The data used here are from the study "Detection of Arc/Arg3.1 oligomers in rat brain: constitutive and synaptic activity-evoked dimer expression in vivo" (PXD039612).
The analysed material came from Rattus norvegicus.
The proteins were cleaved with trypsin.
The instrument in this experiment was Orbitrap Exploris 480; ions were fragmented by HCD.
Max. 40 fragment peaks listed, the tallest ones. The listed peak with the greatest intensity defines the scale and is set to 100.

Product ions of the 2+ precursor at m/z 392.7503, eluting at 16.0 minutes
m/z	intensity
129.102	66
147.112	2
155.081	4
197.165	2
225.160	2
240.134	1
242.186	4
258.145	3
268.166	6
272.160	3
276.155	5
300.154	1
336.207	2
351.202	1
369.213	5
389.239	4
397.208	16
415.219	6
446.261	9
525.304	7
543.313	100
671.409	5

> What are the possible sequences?
  LKPGLEK - probable

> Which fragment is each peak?
m/z 129.10: y1-H2O
m/z 147.11: y1
m/z 155.08: internal PG
m/z 225.16: b2-NH3
m/z 242.19: b2
m/z 258.15: y2-H2O
m/z 268.17: internal PGL
m/z 272.16: y5^2
m/z 276.16: y2
m/z 300.15: internal GLE
m/z 336.21: y6^2
m/z 389.24: y3
m/z 397.21: internal PGLE
m/z 446.26: y4
m/z 525.30: y5-H2O
m/z 543.31: y5
m/z 671.41: y6

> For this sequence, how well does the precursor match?
Referenced to the computed m/z of 392.7500, the error is +0.8 ppm.

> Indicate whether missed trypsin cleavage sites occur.
No, none.

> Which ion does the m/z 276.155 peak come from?
The peak at m/z 276.155 is y2: the last 2 residues (EK), charge 1+.

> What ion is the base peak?
m/z 543.313 corresponds to y5, i.e. the last 5 residues (PGLEK), charge 1+.